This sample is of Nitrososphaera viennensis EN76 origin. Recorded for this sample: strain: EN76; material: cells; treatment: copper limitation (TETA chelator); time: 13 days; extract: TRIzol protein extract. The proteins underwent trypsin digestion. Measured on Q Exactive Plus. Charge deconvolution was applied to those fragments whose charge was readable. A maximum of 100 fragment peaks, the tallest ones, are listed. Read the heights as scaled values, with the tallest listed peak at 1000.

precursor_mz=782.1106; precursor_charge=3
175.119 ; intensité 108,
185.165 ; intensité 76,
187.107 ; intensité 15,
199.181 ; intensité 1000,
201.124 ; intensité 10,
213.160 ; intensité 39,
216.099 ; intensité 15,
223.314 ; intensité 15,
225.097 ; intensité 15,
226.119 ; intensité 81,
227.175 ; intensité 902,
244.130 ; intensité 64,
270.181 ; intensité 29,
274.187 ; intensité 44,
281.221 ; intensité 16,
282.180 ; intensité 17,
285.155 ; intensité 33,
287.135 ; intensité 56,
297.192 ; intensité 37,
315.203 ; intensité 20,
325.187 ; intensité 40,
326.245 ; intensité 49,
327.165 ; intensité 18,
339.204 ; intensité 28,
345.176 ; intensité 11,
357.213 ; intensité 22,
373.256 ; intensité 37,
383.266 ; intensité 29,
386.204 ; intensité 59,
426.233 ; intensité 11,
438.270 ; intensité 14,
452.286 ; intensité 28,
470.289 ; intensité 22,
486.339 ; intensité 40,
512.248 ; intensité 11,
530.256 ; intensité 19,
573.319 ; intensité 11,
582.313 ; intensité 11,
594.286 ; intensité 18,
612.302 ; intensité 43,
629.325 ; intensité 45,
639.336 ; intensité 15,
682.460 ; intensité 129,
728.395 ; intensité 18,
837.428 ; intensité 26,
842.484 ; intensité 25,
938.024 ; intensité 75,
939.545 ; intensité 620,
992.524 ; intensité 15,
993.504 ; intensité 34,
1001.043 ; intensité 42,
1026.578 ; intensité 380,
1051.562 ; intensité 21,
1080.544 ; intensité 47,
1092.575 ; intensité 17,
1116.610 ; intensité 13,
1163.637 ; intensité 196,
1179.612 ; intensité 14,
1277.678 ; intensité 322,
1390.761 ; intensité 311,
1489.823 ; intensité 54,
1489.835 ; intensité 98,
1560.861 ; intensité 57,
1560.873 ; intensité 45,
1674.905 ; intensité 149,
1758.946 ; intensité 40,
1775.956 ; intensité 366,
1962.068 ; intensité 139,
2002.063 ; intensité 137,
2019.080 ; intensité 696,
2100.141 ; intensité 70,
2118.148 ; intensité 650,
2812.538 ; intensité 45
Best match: LLVGSVTNAVINHSPC[Carbamidomethyl]PVLVVR
Certainty: 99%
Other candidates: n/a
PTMs: carbamidomethylation on C16; Share of listed intensity explained: 91%; Bond coverage: 19 of 21; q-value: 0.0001; Organism: Nitrososphaera viennensis; Observed mass: 2343.310 Da; Order not shown by the fragments: P17-V18
Fragment ions: y1 = 175.119 | y2 = 274.187 | y3 = 373.256 | y4 = 486.339 | y6 = 682.460 | y7 = 842.484 | y8 = 939.545 | y9 = 1026.578 | y10 = 1163.637 | y11 = 1277.678 | y11 2+ = 639.336 | y12 = 1390.761 | y13 = 1489.835 | y14 = 1560.873 | y15 = 1674.905 | y16 = 1775.956 | y17 2+ = 938.024 | y18 = 1962.068 | y19 = 2019.080 | y20 = 2118.148 | b2 = 227.175 | b3 = 326.245 | b4 = 383.266 | y10-H2O 2+ = 573.319 | y16-NH3 = 1758.946 | y19-NH3 = 2002.063 | y19-H2O 2+ = 1001.043 | y20-H2O = 2100.141 | b5-H2O = 452.286 | a2 = 199.181 | internal LV-CO = 185.165 | internal SV = 187.107 | internal VT = 201.124 | internal LV = 213.160 | internal TN = 216.099 | internal HS = 225.097 | internal VGS-H2O = 226.119 | internal VGS = 244.130 | internal LVG = 270.181 | internal NAV = 285.155 | internal TNA = 287.135 | internal GSVT = 345.176 | internal LVGS = 357.213 | internal VTNA = 386.204